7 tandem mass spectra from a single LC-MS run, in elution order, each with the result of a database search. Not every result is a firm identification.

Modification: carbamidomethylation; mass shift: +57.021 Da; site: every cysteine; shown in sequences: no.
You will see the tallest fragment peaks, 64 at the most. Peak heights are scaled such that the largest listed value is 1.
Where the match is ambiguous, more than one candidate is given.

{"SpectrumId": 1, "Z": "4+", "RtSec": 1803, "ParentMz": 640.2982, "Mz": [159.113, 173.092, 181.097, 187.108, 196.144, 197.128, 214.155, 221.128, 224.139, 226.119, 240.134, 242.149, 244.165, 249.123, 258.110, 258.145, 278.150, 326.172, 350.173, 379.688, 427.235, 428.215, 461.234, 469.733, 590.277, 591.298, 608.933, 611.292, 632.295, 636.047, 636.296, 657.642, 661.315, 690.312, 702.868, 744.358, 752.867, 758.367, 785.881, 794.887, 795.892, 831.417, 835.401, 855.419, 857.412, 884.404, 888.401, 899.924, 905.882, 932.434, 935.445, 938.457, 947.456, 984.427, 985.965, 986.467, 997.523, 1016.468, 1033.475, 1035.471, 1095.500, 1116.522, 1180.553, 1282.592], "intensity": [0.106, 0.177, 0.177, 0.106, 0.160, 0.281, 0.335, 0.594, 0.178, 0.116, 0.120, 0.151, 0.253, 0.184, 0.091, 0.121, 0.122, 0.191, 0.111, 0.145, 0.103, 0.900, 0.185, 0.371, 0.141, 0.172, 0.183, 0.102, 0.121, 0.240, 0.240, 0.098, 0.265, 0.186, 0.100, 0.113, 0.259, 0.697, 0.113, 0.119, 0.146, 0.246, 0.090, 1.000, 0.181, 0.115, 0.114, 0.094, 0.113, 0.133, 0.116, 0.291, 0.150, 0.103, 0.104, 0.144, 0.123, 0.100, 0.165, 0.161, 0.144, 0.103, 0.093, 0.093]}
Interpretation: QLTFTAEDSGKESKT[+79.9663]PPAEGQEK
Confidence in the match: 55%
Also possible: QLTFTAEDS[+79.9663]GKESKTPPAEGQEK (20%); QLTFTAEDSGKES[+79.9663]KTPPAEGQEK (20%)
These differ only in where the modification sits.
Protein: Translin-associated protein X (Tsnax, Q9QZE7)
Organism: Mus musculus
Peak labels for the leading candidate:
173.092 internal TA
214.155 a2
221.128 internal TF-CO
224.139 b2-H2O
242.149 b2
249.123 internal TF
258.110 internal QE
258.145 y2-H2O
326.172 b3-NH3
350.173 internal TFT
379.688 y7++
428.215 y8++
461.234 y4
469.733 y9-H3PO4++
590.277 y5
636.047 prec-NH3++++
636.296 prec-NH3++++ isotope
661.315 y6
690.312 y19+++
752.867 b14-H2O++
758.367 y7
835.401 y16-H3PO4++
855.419 y8
888.401 b8-H2O
899.924 y17-H3PO4++
935.445 y18-H3PO4++
938.457 y9-H3PO4
984.427 y18++
985.965 y19-H3PO4++
986.467 y19-H3PO4++ isotope

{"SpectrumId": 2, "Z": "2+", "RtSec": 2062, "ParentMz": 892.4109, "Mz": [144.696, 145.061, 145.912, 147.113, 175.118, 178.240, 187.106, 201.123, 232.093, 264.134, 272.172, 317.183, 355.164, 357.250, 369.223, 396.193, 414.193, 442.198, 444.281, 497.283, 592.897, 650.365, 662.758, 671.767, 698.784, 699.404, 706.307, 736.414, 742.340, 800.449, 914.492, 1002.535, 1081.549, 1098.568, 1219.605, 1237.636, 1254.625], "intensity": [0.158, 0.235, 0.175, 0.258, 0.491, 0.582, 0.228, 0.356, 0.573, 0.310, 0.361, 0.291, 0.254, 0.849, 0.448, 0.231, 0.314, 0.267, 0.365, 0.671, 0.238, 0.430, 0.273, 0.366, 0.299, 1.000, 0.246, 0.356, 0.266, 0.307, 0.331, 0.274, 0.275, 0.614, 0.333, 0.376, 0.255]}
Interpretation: SGSLSSS[+79.9663]PSNTPSASPLK
Confidence in the match: 50%
Also possible: SGSLS[+79.9663]SSPSNTPSASPLK (35%); SGSLSS[+79.9663]SPSNTPSASPLK (10%)
These differ only in where the modification sits.
Protein: 480-kDa ankyrinG (Ank3, W6PPR4)
Organism: Mus musculus
Peak labels for the leading candidate:
145.061 b2
147.113 y1
232.093 b3
357.250 y3
414.193 b5-H2O
444.281 y4
699.404 y7
800.449 y8
914.492 y9
1081.549 y11-NH3
1098.568 y11
1254.625 y13-H3PO4

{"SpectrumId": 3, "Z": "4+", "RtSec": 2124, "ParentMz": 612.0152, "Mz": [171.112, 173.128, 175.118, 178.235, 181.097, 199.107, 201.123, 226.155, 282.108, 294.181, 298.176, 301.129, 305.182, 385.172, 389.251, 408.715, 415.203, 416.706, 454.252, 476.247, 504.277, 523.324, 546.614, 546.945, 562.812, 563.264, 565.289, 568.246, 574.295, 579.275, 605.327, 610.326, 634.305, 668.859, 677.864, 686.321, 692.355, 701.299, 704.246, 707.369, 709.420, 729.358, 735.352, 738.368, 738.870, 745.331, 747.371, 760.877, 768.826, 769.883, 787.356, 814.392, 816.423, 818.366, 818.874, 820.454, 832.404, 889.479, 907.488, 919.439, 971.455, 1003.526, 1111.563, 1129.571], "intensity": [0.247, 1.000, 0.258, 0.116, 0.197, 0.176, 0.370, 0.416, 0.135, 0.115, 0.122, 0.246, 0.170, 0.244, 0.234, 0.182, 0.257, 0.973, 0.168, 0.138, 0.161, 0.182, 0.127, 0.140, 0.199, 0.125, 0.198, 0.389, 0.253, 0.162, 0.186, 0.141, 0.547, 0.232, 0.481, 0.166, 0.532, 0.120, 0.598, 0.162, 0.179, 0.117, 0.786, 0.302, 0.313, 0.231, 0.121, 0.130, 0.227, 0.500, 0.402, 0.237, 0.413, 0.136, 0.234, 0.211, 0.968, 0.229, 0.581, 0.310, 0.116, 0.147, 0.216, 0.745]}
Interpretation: YHCENPASCRS[+79.9663]PTLSTDTLR
Confidence in the match: 70%
Also possible: YHCENPAS[+79.9663]CRSPTLSTDTLR (10%); YHCENPASCRSPT[+79.9663]LSTDTLR (5%)
These differ only in where the modification sits.
Protein: IQ motif and SEC7 domain-containing protein 3 (Iqsec3, Q3TES0)
Organism: Mus musculus
Peak labels for the leading candidate:
175.118 y1
301.129 b2
389.251 y3
504.277 y4
605.327 y5
692.355 y6
704.246 b5
738.368 y13-H3PO4++
738.870 y13-H3PO4++ isotope
787.356 y13++

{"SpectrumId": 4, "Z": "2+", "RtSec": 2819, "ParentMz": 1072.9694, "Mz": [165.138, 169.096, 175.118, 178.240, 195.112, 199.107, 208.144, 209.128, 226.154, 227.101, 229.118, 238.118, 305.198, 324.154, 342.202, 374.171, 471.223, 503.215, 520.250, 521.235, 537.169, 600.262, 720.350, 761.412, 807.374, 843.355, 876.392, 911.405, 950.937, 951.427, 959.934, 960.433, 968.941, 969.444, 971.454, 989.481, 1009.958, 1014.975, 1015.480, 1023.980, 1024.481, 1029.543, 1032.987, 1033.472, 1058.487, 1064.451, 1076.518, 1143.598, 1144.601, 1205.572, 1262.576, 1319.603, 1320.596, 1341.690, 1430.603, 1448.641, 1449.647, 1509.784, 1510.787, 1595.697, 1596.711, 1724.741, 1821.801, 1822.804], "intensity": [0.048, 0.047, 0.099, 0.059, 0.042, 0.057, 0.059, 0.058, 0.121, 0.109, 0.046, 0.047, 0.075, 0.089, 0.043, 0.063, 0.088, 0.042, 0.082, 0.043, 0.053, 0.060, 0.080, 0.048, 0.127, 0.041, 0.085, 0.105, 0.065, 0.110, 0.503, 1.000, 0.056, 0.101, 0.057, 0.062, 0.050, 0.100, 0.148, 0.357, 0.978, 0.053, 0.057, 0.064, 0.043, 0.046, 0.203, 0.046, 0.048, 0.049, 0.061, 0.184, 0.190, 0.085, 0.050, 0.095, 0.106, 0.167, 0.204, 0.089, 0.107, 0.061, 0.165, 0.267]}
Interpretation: KPPEFEGGESLS[+79.9663]SGSLCQR
Confidence in the match: 95%
Also possible: n/a
Modifications: phosphorylation on S12
Chemical formula: C86H138N25O35PS
Intensity explained: 60%
Bonds covered: 6 of 18
Protein: Serine/threonine-protein kinase MARK1 (Mark1, Q8VHJ5)
Organism: Mus musculus
Residues the ladder does not order: K1-P2, P3-E9, L11-S12, G14-Q18
Peak labels:
175.118 y1
208.144 b2-H2O
209.128 b2-NH3
226.154 b2
305.198 b3-H2O
324.154 internal PPE
374.171 internal PEF
471.223 internal PPEF
503.215 internal PEFE
521.235 b10-NH3++
720.350 y6
807.374 y7
876.392 y8-H3PO4
911.405 y17-H3PO4++
959.934 y18-H3PO4++
960.433 y18-H3PO4++ isotope
971.454 b9
989.481 y9-H3PO4
1023.980 prec-H3PO4++
1058.487 b10
1064.451 prec-NH3++
1076.518 y10-H3PO4
1205.572 y11-H3PO4
1262.576 y12-H3PO4
1319.603 y13-H3PO4
1320.596 y13-H3PO4 isotope
1448.641 y14-H3PO4
1449.647 y14-H3PO4 isotope
1595.697 y15-H3PO4
1596.711 y15-H3PO4 isotope
1724.741 y16-H3PO4
1821.801 y17-H3PO4
1822.804 y17-H3PO4 isotope

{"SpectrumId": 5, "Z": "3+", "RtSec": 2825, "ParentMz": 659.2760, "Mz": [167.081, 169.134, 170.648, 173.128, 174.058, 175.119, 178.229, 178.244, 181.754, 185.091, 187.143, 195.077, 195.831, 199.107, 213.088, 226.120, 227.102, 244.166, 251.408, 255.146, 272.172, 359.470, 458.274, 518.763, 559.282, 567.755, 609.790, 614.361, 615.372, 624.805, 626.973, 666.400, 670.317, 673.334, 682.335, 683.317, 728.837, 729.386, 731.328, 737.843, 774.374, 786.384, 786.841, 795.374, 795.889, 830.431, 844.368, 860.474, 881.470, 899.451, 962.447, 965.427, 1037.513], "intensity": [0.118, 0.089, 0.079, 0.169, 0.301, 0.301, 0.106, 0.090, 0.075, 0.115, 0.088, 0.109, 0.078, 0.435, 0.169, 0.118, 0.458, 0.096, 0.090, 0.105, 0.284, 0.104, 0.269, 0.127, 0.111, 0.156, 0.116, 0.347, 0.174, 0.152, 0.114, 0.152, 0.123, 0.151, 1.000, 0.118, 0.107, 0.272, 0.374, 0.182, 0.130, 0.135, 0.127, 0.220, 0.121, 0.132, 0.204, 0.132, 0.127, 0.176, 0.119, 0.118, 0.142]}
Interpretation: [+42.0106]-MDPEPTEHS[+79.9663]TDGVSVPR
Confidence in the match: 95%
Also possible: n/a
Modifications: acetylation on the N-terminus and phosphorylation on S9
Chemical formula: C78H123N22O34PS
Intensity explained: 59%
Bonds covered: 10 of 16
Protein: Isoform 2 of Amino acid transporter heavy chain SLC3A2 (Slc3a2, P10852-2)
Organism: Mus musculus
Residues the ladder does not order: P3-E4, P5-E7, H8-S9, G12-V13, S14-V15
Peak labels:
174.058 b1
175.119 y1
185.091 internal DP-CO
199.107 internal PT
213.088 internal DP
227.102 internal PE
255.146 y2-NH3
272.172 y2
458.274 y4
518.763 y10-H3PO4++
567.755 y10++
614.361 y6
682.335 y13-H3PO4++
729.386 y7
731.328 y13++
786.841 y14-H2O++
795.374 y15-H3PO4++
830.431 y8
844.368 y15++
899.451 y9-H3PO4

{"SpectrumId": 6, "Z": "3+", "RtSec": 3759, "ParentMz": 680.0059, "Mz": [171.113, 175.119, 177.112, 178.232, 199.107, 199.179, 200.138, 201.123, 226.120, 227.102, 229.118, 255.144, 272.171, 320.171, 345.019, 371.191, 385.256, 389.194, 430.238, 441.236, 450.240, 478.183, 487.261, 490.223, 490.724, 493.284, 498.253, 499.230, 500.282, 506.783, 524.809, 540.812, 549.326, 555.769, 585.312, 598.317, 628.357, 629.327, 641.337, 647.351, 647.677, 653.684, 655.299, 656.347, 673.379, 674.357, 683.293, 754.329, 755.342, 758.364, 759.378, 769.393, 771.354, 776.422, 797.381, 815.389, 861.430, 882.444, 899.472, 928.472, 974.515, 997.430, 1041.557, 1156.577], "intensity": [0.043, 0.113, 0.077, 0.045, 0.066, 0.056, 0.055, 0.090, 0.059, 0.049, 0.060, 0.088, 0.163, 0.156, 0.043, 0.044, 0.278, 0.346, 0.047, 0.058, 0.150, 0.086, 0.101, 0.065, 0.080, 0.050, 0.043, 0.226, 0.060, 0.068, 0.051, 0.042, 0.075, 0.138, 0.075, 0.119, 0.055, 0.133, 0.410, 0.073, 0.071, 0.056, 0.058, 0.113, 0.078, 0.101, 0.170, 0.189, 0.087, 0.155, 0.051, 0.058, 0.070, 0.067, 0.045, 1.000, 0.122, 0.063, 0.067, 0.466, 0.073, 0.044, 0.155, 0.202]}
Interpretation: RYS[+79.9663]PVAKDLLGEEDIPR
Confidence in the match: 99%
Also possible: n/a
Modifications: phosphorylation on S3
Chemical formula: C86H141N24O31P
Intensity explained: 68%
Bonds covered: 14 of 16
Protein: Disks large homolog 4 (Dlg4, Q62108)
Organism: Mus musculus
Residues the ladder does not order: R1-Y2, P4-V5
Peak labels:
171.113 internal VA
175.119 y1
200.138 internal AK
201.123 internal DL-CO
229.118 internal DL
255.144 y2-NH3
272.171 y2
320.171 b2
385.256 y3
389.194 b3-H3PO4
450.240 b8-H3PO4++
490.223 b8-H2O++
490.724 b8-H2O++ isotope
499.230 b8++
500.282 y4
506.783 b9-H3PO4++
555.769 b9++
585.312 b5-H3PO4
629.327 y5
647.351 prec-H3PO4+++
655.299 a5
656.347 b6-H3PO4
683.293 b5
754.329 b6
758.364 y6
776.422 y14++
797.381 y7-H2O
815.389 y7
899.472 b8-H3PO4
928.472 y8
1041.557 y9
1156.577 y10

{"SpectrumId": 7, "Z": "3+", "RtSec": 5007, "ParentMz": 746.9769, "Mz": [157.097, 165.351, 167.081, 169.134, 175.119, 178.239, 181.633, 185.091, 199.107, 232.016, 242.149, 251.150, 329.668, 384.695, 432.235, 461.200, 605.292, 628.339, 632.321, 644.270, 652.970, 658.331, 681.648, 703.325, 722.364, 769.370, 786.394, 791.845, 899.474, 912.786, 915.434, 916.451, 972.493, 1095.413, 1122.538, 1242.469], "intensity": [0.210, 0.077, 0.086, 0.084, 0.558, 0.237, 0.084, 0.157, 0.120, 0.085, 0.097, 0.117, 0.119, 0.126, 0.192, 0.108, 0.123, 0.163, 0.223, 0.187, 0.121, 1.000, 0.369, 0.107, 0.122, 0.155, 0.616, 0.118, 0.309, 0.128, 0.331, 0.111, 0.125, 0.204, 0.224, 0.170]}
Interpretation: LS[+79.9663]DCSDYSGQFLQPEAWR
Confidence in the match: 30%
Also possible: LSDCSDYS[+79.9663]GQFLQPEAWR (30%); LSDCS[+79.9663]DYSGQFLQPEAWR (25%)
These differ only in where the modification sits.
Protein: Voltage-dependent calcium channel gamma-7 subunit (Cacng7, P62956)
Organism: Mus musculus
Peak labels for the leading candidate:
175.119 y1
242.149 internal LQ
329.668 y5++
384.695 y6-H2O++
432.235 y3
658.331 y5
769.370 y6-NH3
786.394 y6
899.474 y7
1095.413 b10-H3PO4
1242.469 b11-H3PO4

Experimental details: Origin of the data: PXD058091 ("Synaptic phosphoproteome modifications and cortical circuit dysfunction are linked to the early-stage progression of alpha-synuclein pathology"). Organism of origin: Mus musculus. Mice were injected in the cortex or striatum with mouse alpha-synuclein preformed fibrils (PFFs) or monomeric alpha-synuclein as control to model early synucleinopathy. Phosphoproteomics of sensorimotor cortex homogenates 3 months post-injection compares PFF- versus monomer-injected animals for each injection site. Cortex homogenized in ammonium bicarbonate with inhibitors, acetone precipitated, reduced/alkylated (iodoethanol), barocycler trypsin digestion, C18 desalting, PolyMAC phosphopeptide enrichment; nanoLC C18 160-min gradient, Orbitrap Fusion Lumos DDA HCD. Conditions of this sample: strain: C57; material: sensorimotor cortex homogenate; treatment: alpha-synuclein preformed fibrils; time: 3 months post-injection; extract: phosphopeptide enrichment (PolyMAC). Digestion protease: trypsin. Acquisition: HCD on Orbitrap Fusion Lumos.